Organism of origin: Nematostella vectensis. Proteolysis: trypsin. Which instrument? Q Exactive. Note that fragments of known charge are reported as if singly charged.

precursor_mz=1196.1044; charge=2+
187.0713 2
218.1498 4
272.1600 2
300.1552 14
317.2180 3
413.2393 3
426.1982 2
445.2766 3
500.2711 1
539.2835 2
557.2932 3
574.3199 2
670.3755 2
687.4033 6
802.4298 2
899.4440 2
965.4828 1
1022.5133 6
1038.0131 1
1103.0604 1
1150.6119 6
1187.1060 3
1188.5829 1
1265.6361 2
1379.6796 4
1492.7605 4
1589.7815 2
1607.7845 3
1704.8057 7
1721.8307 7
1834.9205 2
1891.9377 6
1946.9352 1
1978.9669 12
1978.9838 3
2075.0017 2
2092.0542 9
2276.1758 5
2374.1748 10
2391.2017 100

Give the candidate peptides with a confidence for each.
DAIISGLNDLNDKGYDLEQVAK (99%)

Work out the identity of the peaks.
187.0713 is b2, 218.1498 is y2, 272.1600 is a3, 300.1552 is b3, 317.2180 is y3, 413.2393 is b4, 445.2766 is y4, 500.2711 is b5, 539.2835 is b6-H2O, 557.2932 is b6, 574.3199 is y5, 670.3755 is b7, 687.4033 is y6, 802.4298 is y7, 899.4440 is b9, 1022.5133 is y9, 1150.6119 is y10, 1187.1060 is prec-H2O²⁺, 1265.6361 is y11, 1379.6796 is y12, 1492.7605 is y13, 1589.7815 is b15, 1607.7845 is y14, 1704.8057 is b16, 1721.8307 is y15, 1834.9205 is y16, 1891.9377 is y17, 1946.9352 is b18, 1978.9669 is y18, 2075.0017 is b19, 2092.0542 is y19, 2276.1758 is y21, 2391.2017 is prec